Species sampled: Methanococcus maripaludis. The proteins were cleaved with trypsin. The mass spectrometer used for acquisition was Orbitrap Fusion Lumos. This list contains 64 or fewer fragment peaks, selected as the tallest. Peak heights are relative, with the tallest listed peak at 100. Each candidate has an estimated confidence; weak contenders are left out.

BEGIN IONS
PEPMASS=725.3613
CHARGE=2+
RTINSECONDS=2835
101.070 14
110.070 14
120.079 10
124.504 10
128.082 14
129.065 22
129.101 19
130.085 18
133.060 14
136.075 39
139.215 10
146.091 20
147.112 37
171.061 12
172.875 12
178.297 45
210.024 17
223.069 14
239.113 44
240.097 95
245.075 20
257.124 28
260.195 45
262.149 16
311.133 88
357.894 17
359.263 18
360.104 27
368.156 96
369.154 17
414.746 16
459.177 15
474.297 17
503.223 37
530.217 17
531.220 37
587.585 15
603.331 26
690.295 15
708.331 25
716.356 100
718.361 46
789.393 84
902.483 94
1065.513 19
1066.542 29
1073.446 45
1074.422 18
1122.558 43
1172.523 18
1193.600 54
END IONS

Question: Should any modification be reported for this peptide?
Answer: None.

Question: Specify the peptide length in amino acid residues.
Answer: 13 residues in total.

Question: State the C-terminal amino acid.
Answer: K, that is, lysine.

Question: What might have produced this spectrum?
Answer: QQAGYLADEDVLK (confidence 99%)

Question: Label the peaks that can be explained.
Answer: 101.070 a1 | 129.065 int(AG) | 129.101 y1-H2O | 130.085 y1-NH3 | 136.075 immonium Y | 147.112 y1 | 239.113 b2-H2O | 240.097 b2-NH3 | 245.075 int(DE) | 257.124 b2 | 260.195 y2 | 311.133 b3-NH3 | 359.263 y3 | 360.104 int(DED) | 368.156 b4-NH3 | 474.297 y4 | 531.220 b5-NH3 | 603.331 y5 | 716.356 parent-H2O++ | 718.361 y6 | 789.393 y7 | 902.483 y8 | 1073.446 b10-H2O | 1074.422 b10-NH3 | 1122.558 y10 | 1172.523 b11-H2O | 1193.600 y11

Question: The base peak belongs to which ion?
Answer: Peak at m/z 716.356, assigned parent-H2O++: the whole peptide after loss of water.

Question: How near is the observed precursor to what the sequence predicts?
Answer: m/z (calc) = 725.3646; error = -4.6 ppm.

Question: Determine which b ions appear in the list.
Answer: b2.

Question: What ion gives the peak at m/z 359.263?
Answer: That peak, m/z 359.263, is y3: the last 3 residues (VLK), charge 1+.